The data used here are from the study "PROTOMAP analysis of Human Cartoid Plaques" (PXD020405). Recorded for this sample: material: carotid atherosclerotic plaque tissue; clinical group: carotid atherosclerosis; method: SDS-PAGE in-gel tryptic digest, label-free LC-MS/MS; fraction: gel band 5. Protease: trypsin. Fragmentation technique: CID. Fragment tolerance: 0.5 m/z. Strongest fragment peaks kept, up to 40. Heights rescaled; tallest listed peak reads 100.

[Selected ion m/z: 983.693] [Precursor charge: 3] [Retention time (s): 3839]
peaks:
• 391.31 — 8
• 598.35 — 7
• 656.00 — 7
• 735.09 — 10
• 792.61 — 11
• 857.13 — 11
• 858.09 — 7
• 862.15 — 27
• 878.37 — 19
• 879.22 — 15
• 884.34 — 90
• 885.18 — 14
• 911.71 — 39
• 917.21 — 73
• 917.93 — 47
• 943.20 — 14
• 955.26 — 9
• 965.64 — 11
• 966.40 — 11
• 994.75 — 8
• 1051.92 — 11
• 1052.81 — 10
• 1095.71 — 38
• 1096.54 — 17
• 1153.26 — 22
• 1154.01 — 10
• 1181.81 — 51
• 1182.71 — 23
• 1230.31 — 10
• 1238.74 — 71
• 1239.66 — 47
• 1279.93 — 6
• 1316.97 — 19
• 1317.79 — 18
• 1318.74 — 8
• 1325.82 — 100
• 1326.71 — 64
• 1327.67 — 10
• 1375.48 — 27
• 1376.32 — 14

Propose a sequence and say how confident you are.
1. SLVC(pam)NGDSDC(cam)DEDSADEDRC(cam)EDSER | 90%

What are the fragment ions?
391.31: y3
598.35: y9(2+)
656.00: y10(2+)
735.09: y12(2+)
792.61: y13(2+)
857.13: y14(2+)
994.75: y16(2+)
1051.92: y17(2+)
1095.71: y18(2+)
1153.26: y19(2+)
1181.81: y20(2+)
1238.74: y21(2+)
1325.82: y22(2+)
884.34: y22(3+)
917.21: y23(3+)
1279.93: b22(2+)